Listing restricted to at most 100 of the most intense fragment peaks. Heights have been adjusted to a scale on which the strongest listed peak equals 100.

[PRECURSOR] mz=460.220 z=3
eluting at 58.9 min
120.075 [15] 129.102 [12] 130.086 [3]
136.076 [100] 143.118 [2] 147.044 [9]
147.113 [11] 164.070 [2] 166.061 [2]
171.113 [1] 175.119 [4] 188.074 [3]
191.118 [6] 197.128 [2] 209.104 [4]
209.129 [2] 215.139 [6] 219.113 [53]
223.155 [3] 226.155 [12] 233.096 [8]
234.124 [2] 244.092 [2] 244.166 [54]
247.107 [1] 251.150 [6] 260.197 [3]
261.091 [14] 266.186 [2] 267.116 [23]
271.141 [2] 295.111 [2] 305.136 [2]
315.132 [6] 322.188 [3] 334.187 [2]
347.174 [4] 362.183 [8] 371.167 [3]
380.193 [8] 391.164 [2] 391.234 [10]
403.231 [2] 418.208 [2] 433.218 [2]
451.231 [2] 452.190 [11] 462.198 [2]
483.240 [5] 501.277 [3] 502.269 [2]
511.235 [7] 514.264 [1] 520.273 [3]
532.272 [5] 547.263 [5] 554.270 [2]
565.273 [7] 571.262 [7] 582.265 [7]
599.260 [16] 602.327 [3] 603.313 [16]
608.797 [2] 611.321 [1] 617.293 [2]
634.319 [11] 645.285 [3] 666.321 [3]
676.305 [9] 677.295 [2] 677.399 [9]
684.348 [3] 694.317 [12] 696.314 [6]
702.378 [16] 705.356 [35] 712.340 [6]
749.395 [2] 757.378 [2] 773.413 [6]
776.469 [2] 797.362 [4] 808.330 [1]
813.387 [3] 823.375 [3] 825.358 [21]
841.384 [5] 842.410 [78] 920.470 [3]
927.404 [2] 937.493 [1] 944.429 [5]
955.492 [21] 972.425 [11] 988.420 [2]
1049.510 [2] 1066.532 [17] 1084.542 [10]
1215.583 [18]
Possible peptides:
- YMELHANEFPK (prob. 0.99)
Intensity explained: 59%
Bond coverage: 10 of 10
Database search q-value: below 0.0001
Precursor neutral mass: 1377.638 Da
Matched peaks: 147.113 = y1, 244.166 = y2, 391.234 = y3, 520.273 = y4, 634.319 = y5, 705.356 = y6, 842.410 = y7, 955.492 = y8, 1084.542 = y9, 362.183 = y9³⁺, 1215.583 = y10, 295.111 = b2, 988.420 = b8, 129.102 = y1-H2O, 130.086 = y1-NH3, 226.155 = y2-H2O, 502.269 = y4-H2O, 617.293 = y5-NH3, 937.493 = y8-H2O, 1066.532 = y9-H2O, 267.116 = a2, 209.104 = HA internal, 223.155 = LH-CO internal, 233.096 = ME-CO internal, 244.092 = NE internal, 251.150 = LH internal, 261.091 = ME internal, 315.132 = ANE internal, 322.188 = LHA internal, 380.193 = ELH internal, 391.164 = NEF internal, 451.231 = ELHA internal, 452.190 = HANE internal, 462.198 = ANEF internal, 511.235 = MELH internal, 136.076 = immonium Y

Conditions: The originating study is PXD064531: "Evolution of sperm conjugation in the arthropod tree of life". Conditions of this sample: organism: Cuerna striata; material: spermatostyles (pooled from several males); extract: SDS-PAGE gel slice, in-gel tryptic digest; fraction: gel slice 2. The digesting enzyme was trypsin. Instrument = Orbitrap Fusion Lumos.